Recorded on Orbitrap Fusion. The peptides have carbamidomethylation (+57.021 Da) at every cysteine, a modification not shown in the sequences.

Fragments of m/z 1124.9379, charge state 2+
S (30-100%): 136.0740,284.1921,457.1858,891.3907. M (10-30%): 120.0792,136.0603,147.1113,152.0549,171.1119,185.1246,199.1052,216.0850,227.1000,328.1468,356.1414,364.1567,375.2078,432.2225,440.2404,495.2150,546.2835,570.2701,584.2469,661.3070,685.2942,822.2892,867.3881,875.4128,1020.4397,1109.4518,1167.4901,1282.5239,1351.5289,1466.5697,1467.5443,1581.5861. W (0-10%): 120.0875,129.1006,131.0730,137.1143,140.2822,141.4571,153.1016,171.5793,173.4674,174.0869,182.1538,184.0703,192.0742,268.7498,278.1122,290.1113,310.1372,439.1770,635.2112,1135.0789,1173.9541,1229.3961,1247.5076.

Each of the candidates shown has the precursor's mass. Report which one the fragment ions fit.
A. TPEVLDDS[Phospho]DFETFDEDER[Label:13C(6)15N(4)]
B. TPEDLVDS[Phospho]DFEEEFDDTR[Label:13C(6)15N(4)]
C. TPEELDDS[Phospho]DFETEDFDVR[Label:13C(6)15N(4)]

The answer is TPEELDDS[Phospho]DFETEDFDVR[Label:13C(6)15N(4)], option C.

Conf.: near certain, 99%
Ion assignments: immonium F (120.0792), a2 (171.1119), y1 (185.1246), b2 (199.1052), PE internal (227.1000), y2 (284.1921), b3-18 (310.1372), b3 (328.1468), PEE internal (356.1414), b4-18 (439.1770), b4 (457.1858), y4 (546.2835), b5 (570.2701), y9(2+) (584.2469), y5 (661.3070), b6 (685.2942), y7 (891.3907), y8 (1020.4397), y9 (1167.4901), b10 (1229.3961), y10 (1282.5239), y11-98 (1351.5289), y12-98 (1466.5697), y13-98 (1581.5861)